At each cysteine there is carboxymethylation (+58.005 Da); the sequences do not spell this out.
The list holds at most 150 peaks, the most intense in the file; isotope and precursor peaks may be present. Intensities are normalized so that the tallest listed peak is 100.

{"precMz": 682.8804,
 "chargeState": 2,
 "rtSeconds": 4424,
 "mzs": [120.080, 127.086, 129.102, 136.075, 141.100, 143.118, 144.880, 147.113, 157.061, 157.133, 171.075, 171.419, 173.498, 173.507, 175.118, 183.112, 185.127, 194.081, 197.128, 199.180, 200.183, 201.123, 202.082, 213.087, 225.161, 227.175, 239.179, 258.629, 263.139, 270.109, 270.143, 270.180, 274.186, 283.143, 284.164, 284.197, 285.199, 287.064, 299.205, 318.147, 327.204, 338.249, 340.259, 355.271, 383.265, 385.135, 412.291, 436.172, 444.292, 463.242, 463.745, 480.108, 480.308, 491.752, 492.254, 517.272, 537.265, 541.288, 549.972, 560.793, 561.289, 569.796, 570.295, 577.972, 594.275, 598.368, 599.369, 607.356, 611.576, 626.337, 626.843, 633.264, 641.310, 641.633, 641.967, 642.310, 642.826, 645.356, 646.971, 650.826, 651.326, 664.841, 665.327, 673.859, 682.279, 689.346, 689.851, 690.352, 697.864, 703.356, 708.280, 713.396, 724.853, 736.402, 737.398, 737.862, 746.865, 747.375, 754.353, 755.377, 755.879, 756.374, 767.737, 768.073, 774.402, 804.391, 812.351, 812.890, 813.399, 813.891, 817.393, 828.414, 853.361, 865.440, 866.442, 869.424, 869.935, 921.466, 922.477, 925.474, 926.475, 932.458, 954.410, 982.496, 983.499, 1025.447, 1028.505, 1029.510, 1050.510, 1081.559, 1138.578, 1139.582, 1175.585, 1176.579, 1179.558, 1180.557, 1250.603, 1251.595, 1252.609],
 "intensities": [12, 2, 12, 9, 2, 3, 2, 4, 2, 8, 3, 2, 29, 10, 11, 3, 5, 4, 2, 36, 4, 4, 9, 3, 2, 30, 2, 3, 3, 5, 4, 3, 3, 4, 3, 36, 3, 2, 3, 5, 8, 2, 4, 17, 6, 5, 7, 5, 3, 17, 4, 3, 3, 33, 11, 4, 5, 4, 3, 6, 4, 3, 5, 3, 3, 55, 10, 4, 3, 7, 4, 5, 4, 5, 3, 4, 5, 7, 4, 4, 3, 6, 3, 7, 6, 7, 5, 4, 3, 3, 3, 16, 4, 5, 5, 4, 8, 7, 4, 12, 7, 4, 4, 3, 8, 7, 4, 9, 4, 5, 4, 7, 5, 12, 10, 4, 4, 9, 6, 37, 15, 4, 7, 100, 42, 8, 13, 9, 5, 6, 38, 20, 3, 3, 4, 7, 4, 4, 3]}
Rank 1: ILGVGPDDPNLVR
Probability correct: 0.99
PTMs: none | Formula: C60H101N17O19 | Mass error: +0.2 ppm | Precursor neutral mass: 1363.746 Da
Interpreted peaks: 175.12 is y1; 199.18 is a2; 200.18 is a2 isotope; 213.09 is int(PD); 227.18 is b2; 270.11 is int(GPD); 270.18 is int(LGV); 274.19 is y2; 284.20 is b3; 285.20 is b3 isotope; 327.20 is int(NLV); 355.27 is a4; 383.27 is b4; 385.14 is int(GPDD); 463.24 is y8++; 463.75 is y8++ isotope; 491.75 is y9++; 492.25 is y9++ isotope; 541.29 is y10++; 560.79 is y11-H2O++; 569.80 is y11++; 598.37 is y5; 599.37 is y5 isotope; 626.34 is y12++; 626.84 is y12++ isotope; 713.40 is y6; 828.41 is y7; 925.47 is y8; 926.48 is y8 isotope; 982.50 is y9; 983.50 is y9 isotope; 1081.56 is y10; 1138.58 is y11; 1139.58 is y11 isotope
Another precursor seems to contribute: IAEEFEVELER (2+), giving 185.13 is b2; 645.36 is y5; 774.40 is y6; 921.47 is y7; 1050.51 is y8; 1179.56 is y9

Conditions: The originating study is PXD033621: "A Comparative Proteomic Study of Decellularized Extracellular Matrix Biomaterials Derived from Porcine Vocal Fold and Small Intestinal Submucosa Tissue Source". Sample from Sus scrofa. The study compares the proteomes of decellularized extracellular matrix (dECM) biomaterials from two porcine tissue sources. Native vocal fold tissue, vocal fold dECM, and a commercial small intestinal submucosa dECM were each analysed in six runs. Sample conditions: material: vocal fold; treatment: decellularized. Digested with trypsin. Instrument: Orbitrap Fusion.